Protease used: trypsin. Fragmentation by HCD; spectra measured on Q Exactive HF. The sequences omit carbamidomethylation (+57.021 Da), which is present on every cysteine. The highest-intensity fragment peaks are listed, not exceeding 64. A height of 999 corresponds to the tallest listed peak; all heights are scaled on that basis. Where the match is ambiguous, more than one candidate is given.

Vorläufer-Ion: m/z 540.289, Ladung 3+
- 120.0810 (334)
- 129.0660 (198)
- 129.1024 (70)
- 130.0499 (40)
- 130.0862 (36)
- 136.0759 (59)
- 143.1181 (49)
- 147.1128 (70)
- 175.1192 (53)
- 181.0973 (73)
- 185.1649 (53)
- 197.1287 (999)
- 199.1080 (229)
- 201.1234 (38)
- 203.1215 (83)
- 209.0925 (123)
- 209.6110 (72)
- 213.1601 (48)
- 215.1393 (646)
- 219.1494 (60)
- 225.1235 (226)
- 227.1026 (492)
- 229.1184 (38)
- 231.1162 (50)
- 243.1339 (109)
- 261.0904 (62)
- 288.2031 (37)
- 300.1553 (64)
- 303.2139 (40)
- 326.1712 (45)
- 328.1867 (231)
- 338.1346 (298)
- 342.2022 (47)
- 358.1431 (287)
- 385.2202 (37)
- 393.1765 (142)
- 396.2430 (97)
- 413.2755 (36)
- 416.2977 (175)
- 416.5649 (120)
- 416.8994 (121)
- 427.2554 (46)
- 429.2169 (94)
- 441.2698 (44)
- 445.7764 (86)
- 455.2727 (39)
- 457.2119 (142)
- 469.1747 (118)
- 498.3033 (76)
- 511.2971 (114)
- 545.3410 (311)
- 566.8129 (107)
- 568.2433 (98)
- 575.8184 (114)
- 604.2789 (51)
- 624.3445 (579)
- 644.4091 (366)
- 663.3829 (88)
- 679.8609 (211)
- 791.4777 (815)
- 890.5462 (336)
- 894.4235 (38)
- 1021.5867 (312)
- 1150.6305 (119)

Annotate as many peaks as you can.
791.4777 -> y6, 215.1393 -> a2, 624.3445 -> y10++, 227.1026 -> internal-EP, 644.4091 -> y5, 890.5462 -> y7, 120.0810 -> immonium F, 1021.5867 -> y8, 545.3410 -> y4, 358.1431 -> internal-PEM, 199.1080 -> internal-EP-CO, 225.1235 -> b2-H2O, 679.8609 -> y11-H2O++, 416.2977 -> y3, 457.2119 -> internal-PEMV, 209.0925 -> internal-EP-H2O, 416.8994 -> y10+++ isotope, 416.5649 -> y10+++, 1150.6305 -> y9, 511.2971 -> y8++, 575.8184 -> y9++, 243.1339 -> b2, 566.8129 -> y9-H2O++, 396.2430 -> y6++, 445.7764 -> y7++, 203.1215 -> internal-MV-CO, 498.3033 -> internal-VELR, 129.1024 -> y1-H2O, 147.1128 -> y1, 261.0904 -> internal-EM, 604.2789 -> internal-PEMVF, 231.1162 -> internal-MV, 342.2022 -> internal-VEL, 303.2139 -> y2, 229.1184 -> internal-VE, 201.1234 -> internal-VE-CO, 130.0862 -> y1-NH3

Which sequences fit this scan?
EIEPEMVFVELRK
Assignment confidence: confident